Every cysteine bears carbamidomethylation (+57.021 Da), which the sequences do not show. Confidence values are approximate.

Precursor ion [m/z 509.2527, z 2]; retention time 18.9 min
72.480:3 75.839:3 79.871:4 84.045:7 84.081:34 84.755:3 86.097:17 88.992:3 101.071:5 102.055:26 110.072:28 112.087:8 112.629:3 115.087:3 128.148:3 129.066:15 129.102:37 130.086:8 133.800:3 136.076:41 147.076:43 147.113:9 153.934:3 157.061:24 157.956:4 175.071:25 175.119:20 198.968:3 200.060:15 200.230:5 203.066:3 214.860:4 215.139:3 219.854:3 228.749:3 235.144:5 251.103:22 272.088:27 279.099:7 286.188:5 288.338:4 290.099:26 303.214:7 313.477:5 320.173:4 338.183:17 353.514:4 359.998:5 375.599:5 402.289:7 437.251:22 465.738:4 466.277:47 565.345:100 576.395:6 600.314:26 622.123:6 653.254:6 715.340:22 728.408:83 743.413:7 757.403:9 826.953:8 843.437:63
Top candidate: SSDYVYRK
How sure: almost certain
Next best: none found
Precursor mass error: -1.8 ppm | Bond coverage: 7 of 7 | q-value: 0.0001 | Protein match: Metallo-beta-lactamase domain-containing protein 1 (A0A5K4F0M2) | Protein positions: 19-26 | Precursor neutral mass: 1016.491 Da
Fragment assignments:
m/z 147.11: y1
m/z 303.21: y2
m/z 466.28: y3
m/z 565.35: y4
m/z 728.41: y5
m/z 843.44: y6
m/z 465.74: y7++
m/z 175.07: b2
m/z 290.10: b3
m/z 129.10: y1-H2O
m/z 130.09: y1-NH3
m/z 286.19: y2-NH3
m/z 157.06: b2-H2O
m/z 272.09: b3-H2O
m/z 147.08: a2
m/z 203.07: int SD
m/z 251.10: int DY-CO
m/z 279.10: int DY
m/z 320.17: int YR
m/z 84.08: imm(K-NH3)
m/z 112.09: imm(R-NH3)
m/z 136.08: imm(Y)

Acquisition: Sample organism: Schistosoma mansoni. Proteolytic enzyme: trypsin.